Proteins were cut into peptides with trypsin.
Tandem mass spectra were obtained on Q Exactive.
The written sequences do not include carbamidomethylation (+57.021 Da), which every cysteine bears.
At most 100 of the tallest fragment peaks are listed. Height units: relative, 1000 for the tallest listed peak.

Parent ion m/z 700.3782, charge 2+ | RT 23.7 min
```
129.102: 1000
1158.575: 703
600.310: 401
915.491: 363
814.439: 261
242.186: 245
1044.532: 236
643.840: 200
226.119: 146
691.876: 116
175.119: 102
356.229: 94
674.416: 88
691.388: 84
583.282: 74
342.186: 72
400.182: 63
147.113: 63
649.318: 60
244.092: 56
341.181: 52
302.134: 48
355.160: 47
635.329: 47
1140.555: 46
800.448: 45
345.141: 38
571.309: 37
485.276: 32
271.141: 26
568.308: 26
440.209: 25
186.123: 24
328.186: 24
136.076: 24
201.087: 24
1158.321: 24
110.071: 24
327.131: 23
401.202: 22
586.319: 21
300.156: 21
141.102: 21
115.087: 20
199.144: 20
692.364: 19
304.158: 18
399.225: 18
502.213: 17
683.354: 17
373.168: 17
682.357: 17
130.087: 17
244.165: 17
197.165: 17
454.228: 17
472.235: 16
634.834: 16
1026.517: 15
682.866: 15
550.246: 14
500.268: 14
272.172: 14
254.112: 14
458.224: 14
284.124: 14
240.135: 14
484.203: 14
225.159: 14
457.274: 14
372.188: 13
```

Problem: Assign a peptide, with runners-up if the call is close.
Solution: LKNETLTPAQER
Reliability: near certain, 99%

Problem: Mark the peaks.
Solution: y10+ (1158.58), y5+ (600.31), y8+ (915.49), y7+ (814.44), b2+ (242.19), y9+ (1044.53), y11++ (643.84), p-NH3++ (691.88), y1+ (175.12), b3+ (356.23), y5-NH3+ (583.28), internal-NE (244.09), y11-NH3++ (635.33), y10-H2O+ (1140.56), b7+ (800.45), internal-NET (345.14), b4+ (485.28), b5-H2O+ (568.31), internal-NET-H2O (327.13), b5+ (586.32), y2+ (304.16), y6-H2O+ (683.35), y11-H2O++ (634.83), y9-H2O+ (1026.52), internal-NETL (458.22), b2-NH3+ (225.16), a4+ (457.27), internal-KNE (372.19)

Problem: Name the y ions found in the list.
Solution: y1, y2, y5, y7, y8, y9, y10 and y11.

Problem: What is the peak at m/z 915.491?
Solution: Ion: y8+. m/z: 915.491. Corresponds to the last 8 residues (TLTPAQER), charge 1+.

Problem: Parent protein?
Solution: RNA polymerase sigma factor RpoD (rpoD, A0A9W6LRI4, Methylocystis echinoides), residues 290 to 301 (not unique: other genes encoding it, 1).

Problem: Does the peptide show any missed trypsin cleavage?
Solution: Uncut after K2; total 1.